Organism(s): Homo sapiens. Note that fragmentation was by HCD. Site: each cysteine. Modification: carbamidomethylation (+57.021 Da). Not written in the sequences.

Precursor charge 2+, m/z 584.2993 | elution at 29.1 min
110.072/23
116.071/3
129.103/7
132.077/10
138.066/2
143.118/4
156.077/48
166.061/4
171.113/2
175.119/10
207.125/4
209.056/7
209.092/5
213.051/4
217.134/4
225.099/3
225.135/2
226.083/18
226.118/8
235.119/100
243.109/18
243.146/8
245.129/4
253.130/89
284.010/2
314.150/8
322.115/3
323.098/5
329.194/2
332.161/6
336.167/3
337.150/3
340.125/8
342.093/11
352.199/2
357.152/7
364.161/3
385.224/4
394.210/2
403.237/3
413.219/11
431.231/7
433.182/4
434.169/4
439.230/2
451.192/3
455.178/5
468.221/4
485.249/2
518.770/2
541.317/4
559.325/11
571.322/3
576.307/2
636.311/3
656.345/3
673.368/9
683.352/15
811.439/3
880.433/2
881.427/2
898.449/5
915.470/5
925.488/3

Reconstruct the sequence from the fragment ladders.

Since the precursor at m/z 584.2993 has charge 2+, its neutral mass is 1166.584 Da.

Reading the y ions from the C-terminus, with water plus a proton (19.018) as the start:
y1 156.077: +137.059 = H
y2 253.130: +97.053 = P
y3 352.199: +99.069 = V
y4 439.230: +87.031 = S
y6 683.352: +244.122 = perhaps F + P, or L/I + M (order unknown)
y7 811.439: +128.087 = K
y8 925.488: +114.049 = N
Beyond the last y ion, up to the whole peptide (MH+): 242.10 = perhaps N + Q (order unknown)

b ladder from the N-terminus, baseline proton = 1.007:
b2 243.109: +242.102 = perhaps N + Q (order unknown)
b3 357.152: +114.043 = N
b4 485.249: +128.097 = K
b ion 915.470: +430.221 = a stretch that the mass alone does not identify
Subtract the last b ion from the whole peptide (MH+, less water): 234.11 = perhaps A + Y, or F + S, or H + P (order unknown)

Reading, N- to C-terminus: (242.102 Da)NK(244.122 Da)SVPH (unresolved stretches are given as masses).

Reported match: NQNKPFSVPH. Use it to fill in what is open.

NQ accounts for the 242.102 gap (calc. 242.102).
PF accounts for the 244.122 gap (calc. 244.121).
Whole peptide: calculated 1166.583 Da, measured 1166.584.

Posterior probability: 0.99
What each peak is:
y1+ +H 156.077
y2+ +P 253.130
y3+ +V 352.199
y4+ +S 439.230
y6+ +PF 683.352
y7+ +K 811.439
y8+ +N 925.488
b2+ +NQ 243.109
b3+ +N 357.152
b4+ +K 485.249
b8+ 915.470
y1-H2O+ 138.066
y2-H2O+ 235.119
y9-NH3++ 518.770
b2-H2O+ 225.099
b2-NH3+ 226.083
b3-NH3+ 340.125
b4-NH3+ 468.221
b8-NH3+ 898.449
PF-CO internal 217.134
NK internal 243.146
PF internal 245.129
PFS-H2O internal 314.150
PFS internal 332.161
PFSV internal 431.231
Imm-H 110.072